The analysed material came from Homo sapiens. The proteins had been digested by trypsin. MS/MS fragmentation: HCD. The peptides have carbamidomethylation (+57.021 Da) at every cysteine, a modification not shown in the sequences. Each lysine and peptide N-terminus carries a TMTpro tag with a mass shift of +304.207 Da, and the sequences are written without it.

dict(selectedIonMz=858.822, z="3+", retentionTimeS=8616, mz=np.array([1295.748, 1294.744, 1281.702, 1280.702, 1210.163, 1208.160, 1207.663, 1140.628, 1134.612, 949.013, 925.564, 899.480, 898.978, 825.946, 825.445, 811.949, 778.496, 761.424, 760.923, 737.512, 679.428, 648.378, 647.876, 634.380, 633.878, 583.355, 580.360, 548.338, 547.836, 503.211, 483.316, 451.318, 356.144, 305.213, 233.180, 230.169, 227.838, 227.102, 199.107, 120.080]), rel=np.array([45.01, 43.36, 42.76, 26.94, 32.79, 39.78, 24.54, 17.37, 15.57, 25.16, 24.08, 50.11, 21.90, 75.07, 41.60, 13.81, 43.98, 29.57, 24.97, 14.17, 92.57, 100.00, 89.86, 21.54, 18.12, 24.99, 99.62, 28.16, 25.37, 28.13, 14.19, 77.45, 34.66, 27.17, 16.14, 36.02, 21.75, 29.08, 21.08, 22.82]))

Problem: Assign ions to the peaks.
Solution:
ion	m/z
y1 +K	451.318
y2 +E	580.360
y3 +V	679.428
y4 +V	778.496
y5 +F	925.564
y8 +PEE	1280.702
b1 +K	737.512
b3²⁺ +VE	483.316
b4²⁺ +E	547.836
b5²⁺ +A	583.355
b6 +E	1294.744
b6²⁺	647.876
b8²⁺ +PE	760.923
b9²⁺ +E	825.445
b10²⁺ +F	898.978
int. EP-CO	199.107
int. EP	227.102
int. EPE	356.144
int. PEEF	503.211
immonium F	120.080
intact tag	305.213
b4²⁺+i	548.338
b6²⁺+i	648.378
b8²⁺+i	761.424
b9²⁺+i	825.946
b6+i	1295.748

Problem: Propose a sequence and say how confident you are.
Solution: KVEEAEPEEFVVEK [99%]